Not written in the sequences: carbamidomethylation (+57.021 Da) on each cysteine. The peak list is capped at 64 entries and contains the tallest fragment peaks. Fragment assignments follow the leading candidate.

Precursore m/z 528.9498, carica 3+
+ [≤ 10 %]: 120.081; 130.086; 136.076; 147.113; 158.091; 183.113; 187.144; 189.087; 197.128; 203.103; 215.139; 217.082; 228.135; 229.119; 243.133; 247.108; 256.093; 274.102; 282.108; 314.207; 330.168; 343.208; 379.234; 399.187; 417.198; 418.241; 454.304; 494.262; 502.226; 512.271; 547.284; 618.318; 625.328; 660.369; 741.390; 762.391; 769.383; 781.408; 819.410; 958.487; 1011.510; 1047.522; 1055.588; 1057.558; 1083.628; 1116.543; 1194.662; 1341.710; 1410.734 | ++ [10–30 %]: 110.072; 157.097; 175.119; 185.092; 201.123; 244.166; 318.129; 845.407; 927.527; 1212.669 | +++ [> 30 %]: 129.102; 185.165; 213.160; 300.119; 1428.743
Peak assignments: 175.119 y1 +R | 418.241 y4 +TAA | 547.284 y5 +E | 660.369 y6 +L | 927.527 y9 +PGL | 1083.628 y10 +R | 1212.669 y11 +E | 1341.710 y12 +E | 1428.743 y13 +S | 157.097 b2 +GV | 1410.734 b14 | 158.091 y1-NH3 | 1194.662 y11-H2O | 129.102 a2 | 502.226 int. SEER
Proposed peptide: GVSEERPGLLETAAR
Certainty: 99%
Precursor mass error: +0.5 ppm | Explained intensity: 36% | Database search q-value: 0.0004 | Observed mass: 1583.828 Da | Order taken from the database: G1-V2, P7-L9, T12-A14

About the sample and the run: The study's record names Spodoptera frugiperda and Trichoplusia ni. Sample conditions: strain: Sf21; material: cells; extract: tryptic peptides, high pH reversed-phase prefractionated; method: MaxQuant Andromeda peak list, HCD FTMS. Digested with trypsin. These are deconvoluted peaks, so an ion of higher charge, the precursor included, can appear at its 1+ m/z.